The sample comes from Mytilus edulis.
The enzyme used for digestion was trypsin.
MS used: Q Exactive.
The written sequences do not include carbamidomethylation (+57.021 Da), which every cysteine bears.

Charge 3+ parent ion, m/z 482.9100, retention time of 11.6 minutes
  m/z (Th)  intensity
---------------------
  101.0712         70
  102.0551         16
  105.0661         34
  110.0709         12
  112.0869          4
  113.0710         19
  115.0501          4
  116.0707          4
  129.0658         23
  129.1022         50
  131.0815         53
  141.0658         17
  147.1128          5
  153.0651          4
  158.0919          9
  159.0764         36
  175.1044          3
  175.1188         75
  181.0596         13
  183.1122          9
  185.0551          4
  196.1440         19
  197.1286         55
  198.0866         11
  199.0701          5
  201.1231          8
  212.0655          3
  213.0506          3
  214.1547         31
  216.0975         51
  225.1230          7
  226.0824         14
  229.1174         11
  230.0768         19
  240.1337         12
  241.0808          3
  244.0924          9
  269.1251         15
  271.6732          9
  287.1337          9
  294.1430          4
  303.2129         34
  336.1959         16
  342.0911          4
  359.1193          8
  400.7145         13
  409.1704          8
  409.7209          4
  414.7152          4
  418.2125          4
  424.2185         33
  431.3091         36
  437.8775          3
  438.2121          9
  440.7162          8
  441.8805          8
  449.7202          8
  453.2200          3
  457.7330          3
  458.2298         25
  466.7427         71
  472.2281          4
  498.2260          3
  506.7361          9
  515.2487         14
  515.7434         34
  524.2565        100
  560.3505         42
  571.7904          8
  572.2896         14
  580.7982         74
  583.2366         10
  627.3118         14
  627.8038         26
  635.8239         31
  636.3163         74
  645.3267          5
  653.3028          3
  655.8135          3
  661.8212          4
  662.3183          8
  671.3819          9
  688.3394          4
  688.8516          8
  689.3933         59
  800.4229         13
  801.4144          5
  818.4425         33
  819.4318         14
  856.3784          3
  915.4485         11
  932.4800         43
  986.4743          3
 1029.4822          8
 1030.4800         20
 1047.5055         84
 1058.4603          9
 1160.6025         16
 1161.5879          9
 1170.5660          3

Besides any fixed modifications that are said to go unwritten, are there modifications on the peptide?
No.

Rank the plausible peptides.
1. ASQIDNEEEKKR, probability 99%

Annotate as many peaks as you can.
m/z 101.07: immonium Q
m/z 102.06: immonium E
m/z 112.09: immonium R-NH3
m/z 131.08: a2
m/z 141.07: b2-H2O
m/z 158.09: y1-NH3
m/z 159.08: b2
m/z 175.12: y1
m/z 198.09: int SQ-H2O
m/z 201.12: int ID-CO
m/z 216.10: int SQ
m/z 226.08: int NE-H2O
m/z 229.12: int ID
m/z 230.08: int DN
m/z 244.09: int NE
m/z 269.13: b3-H2O
m/z 271.67: y4-H2O++
m/z 287.13: b3
m/z 303.21: y2
m/z 336.20: y5-H2O++
m/z 359.12: int DNE
m/z 400.71: y6-H2O++
m/z 409.72: y6++
m/z 431.31: y3
m/z 457.73: y7-H2O++
m/z 458.23: y7-NH3++
m/z 466.74: y7++
m/z 515.25: b5
m/z 515.74: y8-NH3++
m/z 524.26: y8++
m/z 560.35: y4
m/z 571.79: y9-H2O++
m/z 572.29: y9-NH3++
m/z 580.80: y9++
m/z 627.80: b11-H2O++
m/z 635.82: y10-H2O++
m/z 636.32: y10-NH3++
m/z 671.38: y5-H2O
m/z 688.34: y11++
m/z 689.39: y5
m/z 800.42: y6-H2O
m/z 801.41: y6-NH3
m/z 818.44: y6
m/z 915.45: y7-NH3
m/z 932.48: y7
m/z 1030.48: y8-NH3
m/z 1047.51: y8

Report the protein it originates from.
DBNL (MEDL_67704, A0A8S3VMV7), residues 255 to 266.